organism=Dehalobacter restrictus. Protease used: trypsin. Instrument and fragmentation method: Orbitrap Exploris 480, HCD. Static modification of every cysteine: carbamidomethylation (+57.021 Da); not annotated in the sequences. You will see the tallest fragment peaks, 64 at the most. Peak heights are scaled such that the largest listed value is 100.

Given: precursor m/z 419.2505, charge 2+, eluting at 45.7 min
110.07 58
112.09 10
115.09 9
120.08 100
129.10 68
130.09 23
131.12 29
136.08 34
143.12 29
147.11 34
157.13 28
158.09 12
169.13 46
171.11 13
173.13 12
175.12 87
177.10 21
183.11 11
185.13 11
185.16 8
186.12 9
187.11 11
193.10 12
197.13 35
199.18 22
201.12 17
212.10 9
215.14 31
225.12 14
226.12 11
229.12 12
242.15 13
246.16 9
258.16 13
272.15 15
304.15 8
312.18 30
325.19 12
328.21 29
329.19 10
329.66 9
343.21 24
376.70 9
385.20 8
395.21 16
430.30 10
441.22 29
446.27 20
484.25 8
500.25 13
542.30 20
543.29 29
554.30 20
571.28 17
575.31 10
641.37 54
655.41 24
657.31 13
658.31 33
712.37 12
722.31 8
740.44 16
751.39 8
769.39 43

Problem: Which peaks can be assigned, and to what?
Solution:
175.12 y1 +R
329.19 y3 +PG
641.37 y6 +VNV
740.44 y7 +V
197.13 b2 +PV
158.09 y1-NH3
169.13 a2
112.09 immonium R-NH3

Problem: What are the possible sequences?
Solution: PVVNVPGR
How sure: confident

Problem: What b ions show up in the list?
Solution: b2.